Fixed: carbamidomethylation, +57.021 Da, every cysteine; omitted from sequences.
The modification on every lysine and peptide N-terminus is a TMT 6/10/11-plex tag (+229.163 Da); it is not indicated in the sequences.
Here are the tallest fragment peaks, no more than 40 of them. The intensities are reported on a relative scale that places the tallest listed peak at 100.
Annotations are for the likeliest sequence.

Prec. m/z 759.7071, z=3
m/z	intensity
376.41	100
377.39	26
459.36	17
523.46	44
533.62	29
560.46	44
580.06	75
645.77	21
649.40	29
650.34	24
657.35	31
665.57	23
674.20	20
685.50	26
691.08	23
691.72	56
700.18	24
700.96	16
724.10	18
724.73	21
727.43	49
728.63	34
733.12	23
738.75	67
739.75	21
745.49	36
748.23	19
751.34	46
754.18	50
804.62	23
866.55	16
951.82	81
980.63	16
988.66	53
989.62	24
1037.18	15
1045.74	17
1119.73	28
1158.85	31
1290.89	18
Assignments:
* 376.41 = y1+ +K
* 523.46 = y2+ +M[Oxidation]
* 727.43 = y4+ +GF
* 988.66 = y7+ +GGM[Oxidation]
* 1119.73 = y8+ +M
* 560.46 = y8++
* 459.36 = b6++
* 1045.74 = b7+ +Q
* 1158.85 = b8+ +I
* 580.06 = b8++
* 645.77 = b9++ +M
* 674.20 = b10++ +G
* 951.82 = b15++
* 804.62 = b5+ or b13++
* 754.18 = precursor-H2O+++
* 377.39 = y1+ M+1
* 989.62 = y7+ M+1
First choice: VADECIQIMGGM[Oxidation]GFM[Oxidation]K
Conf.: 0.90
Molecular formula: C91[13C]8H163N21[15N]2O29S4
Precursor error: -3.7 ppm
Matched intensity: 53%
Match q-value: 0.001
Organism: Mus musculus
Measured neutral mass: 2276.099 Da

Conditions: The sample under study is from Mus musculus. Sample details: strain: Diversity Outbred; material: heart; mixed in run: 10 mice of ages 6, 12 and 18 months, both sexes. Protease: trypsin. Mass spectrometer Orbitrap Fusion, fragmentation CID. Low-resolution MS/MS; allow 0.5 m/z on fragment masses.